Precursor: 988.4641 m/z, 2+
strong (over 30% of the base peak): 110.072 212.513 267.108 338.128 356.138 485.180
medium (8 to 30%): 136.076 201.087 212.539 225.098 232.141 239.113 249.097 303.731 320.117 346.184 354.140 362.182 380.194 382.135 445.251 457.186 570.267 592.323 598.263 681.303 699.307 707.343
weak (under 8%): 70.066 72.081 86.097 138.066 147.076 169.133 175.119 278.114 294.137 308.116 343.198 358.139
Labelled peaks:
72.081,imm. V
86.097,imm. L/I
110.072,imm. H
175.119,y1
225.098,int SH
232.141,y2
239.113,int HE-28
249.097,int HE-18
267.108,int HE
338.128,b3-18
346.184,y3
354.140,int SHE
356.138,b3
362.182,int HEL-18
380.194,int HEL
445.251,y4
457.186,a4
485.180,b4
570.267,a5
592.323,y5
598.263,b5
681.303,b6-18
699.307,b6
707.343,y6
Sequence: MSHELTLDQVDDFVNGR, probability 0.99
Mods: none
Chemical formula: C83H130N24O30S
Matched intensity: 75%
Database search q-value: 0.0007

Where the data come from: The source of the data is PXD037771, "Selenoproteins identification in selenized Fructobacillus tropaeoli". Organism: Fructobacillus tropaeoli. The sample: strain: CRL 2034; material: cell-free extract; medium: MRSf; time: 24 h growth; extract: size-exclusion chromatography selenium peak fraction, trypsin digest. For digestion, trypsin was used. The mass spectrometer used was Q Exactive HF, with HCD as the fragmentation method.